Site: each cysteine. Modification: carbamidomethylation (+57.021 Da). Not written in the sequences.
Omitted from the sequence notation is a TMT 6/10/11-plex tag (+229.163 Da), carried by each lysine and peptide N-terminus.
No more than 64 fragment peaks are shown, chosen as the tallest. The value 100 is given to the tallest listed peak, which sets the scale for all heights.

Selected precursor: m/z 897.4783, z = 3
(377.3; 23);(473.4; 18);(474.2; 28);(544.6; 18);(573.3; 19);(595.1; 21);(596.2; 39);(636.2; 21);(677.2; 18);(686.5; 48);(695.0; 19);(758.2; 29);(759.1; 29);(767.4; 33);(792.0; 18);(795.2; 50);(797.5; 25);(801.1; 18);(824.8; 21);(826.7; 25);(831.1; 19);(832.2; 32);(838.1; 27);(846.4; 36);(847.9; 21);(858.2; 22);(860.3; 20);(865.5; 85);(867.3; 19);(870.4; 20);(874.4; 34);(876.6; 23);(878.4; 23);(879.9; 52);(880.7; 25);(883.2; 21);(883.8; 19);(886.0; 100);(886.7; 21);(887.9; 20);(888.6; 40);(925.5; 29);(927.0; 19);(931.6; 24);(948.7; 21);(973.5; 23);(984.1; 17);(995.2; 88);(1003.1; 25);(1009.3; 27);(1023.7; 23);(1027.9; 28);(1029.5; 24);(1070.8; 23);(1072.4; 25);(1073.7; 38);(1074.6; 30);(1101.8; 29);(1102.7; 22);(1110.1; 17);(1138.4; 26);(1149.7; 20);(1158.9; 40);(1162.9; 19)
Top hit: LLATMPSGTGPDFTM[+15.9949]PLEVALQR
Match probability: 80%
Other contenders: LLATM[+15.9949]PSGTGPDFTMPLEVALQR - 10%
Too few site-determining ions to place the modification firmly.
Species: Paratrimastix pyriformis | Precursor neutral mass: 2689.413 Da
Labelled peaks (first sequence):
(377.3; 23) "?";(473.4; 18) "?";(474.2; 28) "?";(544.6; 18) "?";(573.3; 19) "?";(595.1; 21) "?";(596.2; 39) "?";(636.2; 21) "?";(677.2; 18) "?";(686.5; 48) "?";(695.0; 19) "?";(758.2; 29) "?";(759.1; 29) "?";(767.4; 33) "y13++";(792.0; 18) "?";(795.2; 50) "y14++";(797.5; 25) "?";(801.1; 18) "?";(824.8; 21) "?";(826.7; 25) "?";(831.1; 19) "?";(832.2; 32) "?";(838.1; 27) "?";(846.4; 36) "y15++";(847.9; 21) "?";(858.2; 22) "?";(860.3; 20) "?";(865.5; 85) "?";(867.3; 19) "?";(870.4; 20) "?";(874.4; 34) "y16++";(876.6; 23) "?";(878.4; 23) "?";(879.9; 52) "?";(880.7; 25) "?";(883.2; 21) "?";(883.8; 19) "b15++";(886.0; 100) "?";(886.7; 21) "?";(887.9; 20) "?";(888.6; 40) "?";(925.5; 29) "y8";(927.0; 19) "?";(931.6; 24) "?";(948.7; 21) "?";(973.5; 23) "?";(984.1; 17) "?";(995.2; 88) "?";(1003.1; 25) "?";(1009.3; 27) "?";(1023.7; 23) "?";(1027.9; 28) "?";(1029.5; 24) "?";(1070.8; 23) "?";(1072.4; 25) "?";(1073.7; 38) "?";(1074.6; 30) "?";(1101.8; 29) "b9";(1102.7; 22) "?";(1110.1; 17) "?";(1138.4; 26) "b20++";(1149.7; 20) "?";(1158.9; 40) "b10";(1162.9; 19) "?"

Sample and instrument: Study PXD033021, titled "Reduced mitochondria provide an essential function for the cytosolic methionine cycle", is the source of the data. The sample was taken from Paratrimastix pyriformis. Recorded for this sample: material: cells; tmt channels: differential centrifugation subcellular fractions (LOPIT). For digestion, trypsin was used. Precursors were fragmented using CID; instrument: Orbitrap Fusion. Fragment masses are of low resolution, good to about 0.5 m/z.